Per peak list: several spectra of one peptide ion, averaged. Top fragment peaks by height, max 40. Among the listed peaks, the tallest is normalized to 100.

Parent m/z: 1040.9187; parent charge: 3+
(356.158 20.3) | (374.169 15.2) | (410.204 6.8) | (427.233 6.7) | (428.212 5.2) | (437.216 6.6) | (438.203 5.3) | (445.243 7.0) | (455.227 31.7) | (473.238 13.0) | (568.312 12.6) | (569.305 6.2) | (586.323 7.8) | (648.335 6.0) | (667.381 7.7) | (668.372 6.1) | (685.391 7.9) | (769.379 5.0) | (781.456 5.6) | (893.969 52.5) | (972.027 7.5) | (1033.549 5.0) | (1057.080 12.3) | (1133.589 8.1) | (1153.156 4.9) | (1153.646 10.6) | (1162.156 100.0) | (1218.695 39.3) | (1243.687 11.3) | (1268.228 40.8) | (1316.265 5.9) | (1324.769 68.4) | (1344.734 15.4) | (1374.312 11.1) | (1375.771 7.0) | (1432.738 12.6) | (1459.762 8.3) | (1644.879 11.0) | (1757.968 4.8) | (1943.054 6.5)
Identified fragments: y8+ (1033.549); y10+ +PI (1243.687); y11+ +T (1344.734); y12+ +D (1459.762); y14+ +GK (1644.879); y15+ +L (1757.968); y17+ +GQ (1943.054); y17++ (972.027); y19++ +GI (1057.080); y21++ +PI (1162.156); y22++ +L (1218.695); y23++ +V (1268.228); y24++ +I (1324.769); y25++ +V (1374.312); b4+ (374.169); b5+ +V (473.238); b6+ +I (586.323); b7+ +V (685.391); y21-NH3++ (1153.646); y24-NH3++ (1316.265); b4-H2O+ (356.158); b5-H2O+ (455.227); b6-H2O+ (568.312); b7-H2O+ (667.381); b7-NH3+ (668.372); b8-NH3+ (781.456); a5+ (445.243)
Match: GTNTVIVLPIGIGQLGKDTPINWTTKVER - 90%
Modifications: none
Molecular formula: C140H234N38O42
Calculated mass: 3119.7343 Da
Backbone bonds with an ion: 13 of 28

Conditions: The material is from Escherichia coli. Fragmentation by HCD.